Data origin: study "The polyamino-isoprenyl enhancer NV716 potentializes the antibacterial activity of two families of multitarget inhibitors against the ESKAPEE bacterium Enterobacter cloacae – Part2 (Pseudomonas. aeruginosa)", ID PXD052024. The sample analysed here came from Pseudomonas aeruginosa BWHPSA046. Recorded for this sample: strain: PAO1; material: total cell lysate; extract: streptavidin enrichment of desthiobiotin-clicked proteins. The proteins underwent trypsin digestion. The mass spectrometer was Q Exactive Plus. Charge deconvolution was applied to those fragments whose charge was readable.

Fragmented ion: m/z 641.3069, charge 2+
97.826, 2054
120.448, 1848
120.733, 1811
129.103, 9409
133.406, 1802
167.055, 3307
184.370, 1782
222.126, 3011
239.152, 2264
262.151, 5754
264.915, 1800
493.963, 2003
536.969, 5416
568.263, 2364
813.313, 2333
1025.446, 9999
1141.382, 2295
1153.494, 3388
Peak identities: y2 262.151, y9 1025.446, y10 1153.494, y10-H2O++ 568.263, b2-H2O 239.152
Proposed peptide: KQLEAYGDDSR, 90%
Modifications: none | Explained intensity: 38% | Bond coverage: 3 of 10 | From protein: Methylenetetrahydrofolate reductase (metF, A0A069Q923) | Protein positions: 233-243 | Taxon: Pseudomonas aeruginosa | Residues the ladder does not order: L3-D9, S10-R11